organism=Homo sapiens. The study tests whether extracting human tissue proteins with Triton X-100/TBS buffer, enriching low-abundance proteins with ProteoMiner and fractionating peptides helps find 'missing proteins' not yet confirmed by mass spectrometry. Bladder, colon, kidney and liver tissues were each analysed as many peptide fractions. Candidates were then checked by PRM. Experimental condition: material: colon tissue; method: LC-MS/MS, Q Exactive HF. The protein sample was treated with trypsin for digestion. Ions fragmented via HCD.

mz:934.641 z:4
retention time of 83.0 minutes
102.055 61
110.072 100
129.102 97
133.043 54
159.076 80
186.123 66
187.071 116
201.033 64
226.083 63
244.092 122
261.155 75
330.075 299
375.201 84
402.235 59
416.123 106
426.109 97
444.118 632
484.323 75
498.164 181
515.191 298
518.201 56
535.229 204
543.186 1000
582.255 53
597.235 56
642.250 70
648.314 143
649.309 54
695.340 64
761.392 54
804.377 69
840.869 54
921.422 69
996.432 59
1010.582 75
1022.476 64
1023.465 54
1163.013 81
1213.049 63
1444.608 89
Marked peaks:
y2	261.16
y3	375.20
y4	535.23
y5	648.31
y6	761.39
y7	921.42
y8	1022.48
y11	1444.61
y13^2+	840.87
y1-H2O	129.10
y4-NH3	518.20
Imm-E	102.06
Imm-H	110.07
Imm-C(cam)	133.04
First choice: [Carbamyl]-C[Carbamidomethyl]GENVVGEGTGC[Carbamidomethyl]TAMDQVFHVDC[Carbamidomethyl]FTC[Carbamidomethyl]IIC[Carbamidomethyl]NNK, 0.90
Mods: carbamylation on the N-terminus, carbamidomethylation on C1, carbamidomethylation on C12, carbamidomethylation on C23, carbamidomethylation on C26 and carbamidomethylation on C29
Chemical formula: C151H235N45O54S6
Calculated monoisotopic mass: 3734.5350 Da
Intensity explained: 23%
Cleavages seen: 9 of 31
Order not shown by the fragments: C1-F19, H20-V21, D22-F24, N31-K32